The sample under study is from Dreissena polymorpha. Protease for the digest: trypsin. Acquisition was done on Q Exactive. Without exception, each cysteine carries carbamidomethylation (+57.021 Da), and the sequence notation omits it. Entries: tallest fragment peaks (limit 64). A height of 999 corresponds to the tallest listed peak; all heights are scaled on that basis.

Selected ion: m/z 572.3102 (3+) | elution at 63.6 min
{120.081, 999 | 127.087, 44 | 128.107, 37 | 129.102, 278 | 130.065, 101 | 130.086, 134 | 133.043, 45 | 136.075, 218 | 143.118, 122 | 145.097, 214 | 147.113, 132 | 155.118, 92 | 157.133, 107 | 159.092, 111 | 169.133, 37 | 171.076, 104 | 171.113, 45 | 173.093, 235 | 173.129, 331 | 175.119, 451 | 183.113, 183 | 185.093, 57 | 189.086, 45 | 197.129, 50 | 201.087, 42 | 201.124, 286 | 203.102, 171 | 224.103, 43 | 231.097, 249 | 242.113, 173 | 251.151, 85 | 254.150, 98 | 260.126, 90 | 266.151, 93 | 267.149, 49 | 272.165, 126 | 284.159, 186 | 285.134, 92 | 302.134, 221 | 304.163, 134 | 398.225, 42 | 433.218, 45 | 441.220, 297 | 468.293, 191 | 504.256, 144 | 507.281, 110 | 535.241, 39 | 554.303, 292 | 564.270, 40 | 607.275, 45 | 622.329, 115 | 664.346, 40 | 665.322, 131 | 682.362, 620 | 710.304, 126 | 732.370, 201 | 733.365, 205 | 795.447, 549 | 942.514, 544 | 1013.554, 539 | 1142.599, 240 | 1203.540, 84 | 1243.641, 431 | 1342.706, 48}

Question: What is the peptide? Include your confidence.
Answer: {"LSTAVTEAFIQLHER": "99%"}

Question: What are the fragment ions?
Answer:
* 120.081 = F immonium
* 682.362 = y5
* 795.447 = y6
* 942.514 = y7
* 1013.554 = y8
* 175.119 = y1
* 1243.641 = y10
* 173.129 = a2
* 441.220 = y3
* 554.303 = y4
* 201.124 = b2
* 231.097 = internal-TE
* 1142.599 = y9
* 173.093 = internal-TA
* 302.134 = internal-TEA
* 145.097 = internal-TA-CO
* 284.159 = b3-H2O
* 183.113 = b2-H2O
* 242.113 = internal-STA-H2O
* 203.102 = internal-TE-CO
* 304.163 = y2
* 143.118 = internal-AV-CO
* 622.329 = y10^2
* 507.281 = y8^2
* 171.076 = internal-ST-H2O
* 260.126 = internal-STA
* 251.151 = internal-LH
* 1342.706 = y11
* 171.113 = internal-AV
* 189.086 = internal-ST
* 398.225 = y6^2
* 201.087 = internal-EA
* 664.346 = y5-H2O

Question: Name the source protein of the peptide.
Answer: Valine--tRNA ligase (DPMN_092184, A0A9D4R1F4), residues 248 to 262.

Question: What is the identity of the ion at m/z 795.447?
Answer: m/z 795.447 corresponds to y6, i.e. the last 6 residues (IQLHER), charge 1+.

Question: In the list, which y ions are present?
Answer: y1, y2, y3, y4, y5, y6, y7, y8, y9, y10 and y11.